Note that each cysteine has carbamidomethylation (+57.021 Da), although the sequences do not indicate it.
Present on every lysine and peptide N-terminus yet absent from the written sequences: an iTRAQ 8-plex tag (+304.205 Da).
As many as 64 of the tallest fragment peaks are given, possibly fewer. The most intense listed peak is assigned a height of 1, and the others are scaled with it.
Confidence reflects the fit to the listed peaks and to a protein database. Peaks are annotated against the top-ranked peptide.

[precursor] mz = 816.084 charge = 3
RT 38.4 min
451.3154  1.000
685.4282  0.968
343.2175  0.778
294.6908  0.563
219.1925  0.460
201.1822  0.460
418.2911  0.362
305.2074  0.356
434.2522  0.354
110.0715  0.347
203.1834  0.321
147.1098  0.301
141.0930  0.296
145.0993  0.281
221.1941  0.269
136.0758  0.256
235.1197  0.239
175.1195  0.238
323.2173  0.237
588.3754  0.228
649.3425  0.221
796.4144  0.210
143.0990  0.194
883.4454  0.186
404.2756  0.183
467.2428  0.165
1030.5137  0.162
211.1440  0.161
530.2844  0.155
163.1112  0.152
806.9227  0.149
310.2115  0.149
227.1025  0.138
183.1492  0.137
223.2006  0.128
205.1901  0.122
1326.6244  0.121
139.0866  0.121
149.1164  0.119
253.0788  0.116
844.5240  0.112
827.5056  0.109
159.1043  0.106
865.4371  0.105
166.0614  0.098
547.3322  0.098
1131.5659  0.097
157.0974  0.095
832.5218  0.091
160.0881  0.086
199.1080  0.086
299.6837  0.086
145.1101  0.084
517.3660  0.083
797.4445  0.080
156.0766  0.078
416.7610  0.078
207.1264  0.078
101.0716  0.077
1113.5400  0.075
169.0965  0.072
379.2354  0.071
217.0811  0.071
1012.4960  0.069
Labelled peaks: {"101.0716": "Imm-Q", "110.0715": "Imm-H", "294.6908": "y2++", "343.2175": "y3++", "434.2522": "b1+", "451.3154": "y1+", "588.3754": "y2+", "649.3425": "b3+", "685.4282": "y3+", "796.4144": "b4+", "865.4371": "b5-H2O+", "883.4454": "b5+", "1012.4960": "b6-H2O+", "1030.5137": "b6+", "1113.5400": "b7-H2O+", "1131.5659": "b7+"}
Interpretation: ESQFSFTADDDTIPHK (confidence 0.99)
Modified residues: only the fixed ones; Formula: C94[13C]14H164N26[15N]2O36; Monoisotopic mass: 2445.2273 Da; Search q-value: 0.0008; Protein match: AP-3 complex subunit delta domain-containing protein (C7M84_023627, A0A3R7Q121); Location: 724-739; Residues the ladder does not order: S2-Q3, A8-I13

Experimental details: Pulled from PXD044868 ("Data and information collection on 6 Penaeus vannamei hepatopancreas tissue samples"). Sample species: Penaeus vannamei. The sample: material: hepatopancreas; treatment: white spot syndrome virus infection; time: 12 h post infection. Proteins were proteolysed with trypsin. The measurements were made on Q Exactive HF.